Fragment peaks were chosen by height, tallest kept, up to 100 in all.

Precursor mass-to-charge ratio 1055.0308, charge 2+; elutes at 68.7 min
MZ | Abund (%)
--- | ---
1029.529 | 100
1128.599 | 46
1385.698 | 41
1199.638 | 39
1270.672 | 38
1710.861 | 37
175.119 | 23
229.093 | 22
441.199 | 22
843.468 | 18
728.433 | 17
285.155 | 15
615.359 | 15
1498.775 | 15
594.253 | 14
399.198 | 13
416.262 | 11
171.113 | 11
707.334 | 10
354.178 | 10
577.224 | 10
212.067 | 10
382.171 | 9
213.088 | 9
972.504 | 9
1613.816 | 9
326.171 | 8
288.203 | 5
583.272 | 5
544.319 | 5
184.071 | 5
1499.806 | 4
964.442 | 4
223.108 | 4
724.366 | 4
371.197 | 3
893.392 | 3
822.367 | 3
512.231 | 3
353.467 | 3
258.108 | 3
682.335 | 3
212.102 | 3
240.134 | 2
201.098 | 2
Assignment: GLNNPDLDAAVGEDLAQQLR 0.99
Chemical formula: C88H145N27O33; Theoretical neutral mass: 2108.0498 Da; Precursor mass error: -1.3 ppm; Matched intensity: 92%; Backbone bonds with an ion: 18 of 19; Protein: Peptide chain release factor 3 (prfC, P0A7I6); Organism: Escherichia coli; Measured neutral mass: 2108.047 Da; Order not shown by the fragments: G1-L2
Ions assigned: 171.113 (b2); 175.119 (y1); 201.098 (internal-NN-28); 212.102 (internal-NP); 213.088 (internal-PD); 229.093 (internal-NN); 258.108 (internal-DAA); 285.155 (b3); 288.203 (y2); 326.171 (internal-PDL); 382.171 (b4-17); 399.198 (b4); 416.262 (y3); 441.199 (internal-PDLD); 512.231 (internal-PDLDA); 544.319 (y4); 583.272 (internal-PDLDAA); 594.253 (b6-17); 615.359 (y5); 707.334 (b7-17); 724.366 (b7); 728.433 (y6); 822.367 (b8-17); 843.468 (y7); 893.392 (b9-17); 964.442 (b10-17); 972.504 (y8); 1029.529 (y9); 1128.599 (y10); 1199.638 (y11); 1270.672 (y12); 1385.698 (y13); 1498.775 (y14); 1613.816 (y15); 1710.861 (y16)

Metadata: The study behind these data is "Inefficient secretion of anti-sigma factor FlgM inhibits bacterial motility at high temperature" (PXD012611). Organism(s): Escherichia coli. The sample: run type: fraction series; material: cells; pool: peptides of all growth temperatures (37°C and 42°C); extract: high pH reversed-phase peptide fraction. The digestion used trypsin. The measurements were made on Q Exactive.